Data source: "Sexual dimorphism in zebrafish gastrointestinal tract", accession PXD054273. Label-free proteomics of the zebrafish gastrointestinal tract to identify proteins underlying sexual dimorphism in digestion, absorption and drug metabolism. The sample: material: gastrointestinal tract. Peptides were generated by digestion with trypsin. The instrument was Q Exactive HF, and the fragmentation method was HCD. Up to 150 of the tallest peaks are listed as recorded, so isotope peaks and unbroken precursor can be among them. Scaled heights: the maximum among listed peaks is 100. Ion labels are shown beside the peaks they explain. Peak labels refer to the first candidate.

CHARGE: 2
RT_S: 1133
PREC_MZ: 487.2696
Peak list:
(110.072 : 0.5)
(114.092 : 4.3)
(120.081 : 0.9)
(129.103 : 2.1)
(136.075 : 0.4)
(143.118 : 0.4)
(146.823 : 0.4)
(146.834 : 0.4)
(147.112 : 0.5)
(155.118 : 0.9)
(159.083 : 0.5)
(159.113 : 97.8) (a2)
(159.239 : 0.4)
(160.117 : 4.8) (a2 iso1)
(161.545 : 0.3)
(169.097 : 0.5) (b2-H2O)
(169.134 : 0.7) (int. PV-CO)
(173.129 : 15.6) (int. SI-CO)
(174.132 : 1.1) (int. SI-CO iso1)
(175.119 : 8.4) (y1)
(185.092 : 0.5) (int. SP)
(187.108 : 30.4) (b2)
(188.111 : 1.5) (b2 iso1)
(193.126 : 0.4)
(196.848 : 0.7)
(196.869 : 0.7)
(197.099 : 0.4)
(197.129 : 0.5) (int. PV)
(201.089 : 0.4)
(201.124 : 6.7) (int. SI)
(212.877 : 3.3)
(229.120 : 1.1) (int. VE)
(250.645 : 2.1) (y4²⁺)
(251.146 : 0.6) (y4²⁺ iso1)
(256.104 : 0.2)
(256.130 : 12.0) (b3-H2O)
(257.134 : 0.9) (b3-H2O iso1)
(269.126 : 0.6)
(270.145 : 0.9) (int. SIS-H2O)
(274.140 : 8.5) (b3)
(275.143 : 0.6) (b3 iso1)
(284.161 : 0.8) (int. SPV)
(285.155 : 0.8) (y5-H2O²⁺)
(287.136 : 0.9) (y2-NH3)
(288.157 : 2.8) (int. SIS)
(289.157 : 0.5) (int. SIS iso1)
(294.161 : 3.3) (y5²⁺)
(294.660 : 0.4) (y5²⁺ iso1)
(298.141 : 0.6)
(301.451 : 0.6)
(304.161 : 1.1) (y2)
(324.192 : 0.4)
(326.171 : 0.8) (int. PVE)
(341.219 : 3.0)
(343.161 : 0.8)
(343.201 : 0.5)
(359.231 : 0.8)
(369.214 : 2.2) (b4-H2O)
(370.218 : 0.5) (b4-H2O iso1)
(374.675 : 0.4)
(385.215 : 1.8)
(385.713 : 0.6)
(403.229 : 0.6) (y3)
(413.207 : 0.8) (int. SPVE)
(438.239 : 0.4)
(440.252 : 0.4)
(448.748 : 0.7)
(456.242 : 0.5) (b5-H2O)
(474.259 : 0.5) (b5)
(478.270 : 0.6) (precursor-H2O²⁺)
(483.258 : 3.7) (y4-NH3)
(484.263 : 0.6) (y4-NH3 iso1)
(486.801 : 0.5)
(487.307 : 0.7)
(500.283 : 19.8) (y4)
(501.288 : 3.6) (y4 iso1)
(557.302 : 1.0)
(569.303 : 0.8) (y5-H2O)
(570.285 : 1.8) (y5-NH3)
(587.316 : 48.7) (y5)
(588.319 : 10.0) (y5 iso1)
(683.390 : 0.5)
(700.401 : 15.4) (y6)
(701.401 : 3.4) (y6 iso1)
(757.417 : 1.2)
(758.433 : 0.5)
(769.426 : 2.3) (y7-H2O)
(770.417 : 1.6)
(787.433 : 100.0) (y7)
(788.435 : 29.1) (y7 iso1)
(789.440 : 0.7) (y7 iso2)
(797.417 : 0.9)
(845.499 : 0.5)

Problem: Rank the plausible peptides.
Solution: SVSISPVER (prob. 0.99)

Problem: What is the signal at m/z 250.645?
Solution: Peak m/z 250.645 -> y4²⁺: the last 4 residues (PVER), charge 2+.

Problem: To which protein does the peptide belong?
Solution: Hemicentin-1 isoform X1 (LOC108179508, A0AC58HJ69), residues 497 to 505 (other genes whose proteins hold it: 6).

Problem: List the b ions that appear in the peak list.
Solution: b2, b3 and b5.

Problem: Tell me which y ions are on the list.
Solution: y1, y2, y3, y4, y5, y6 and y7.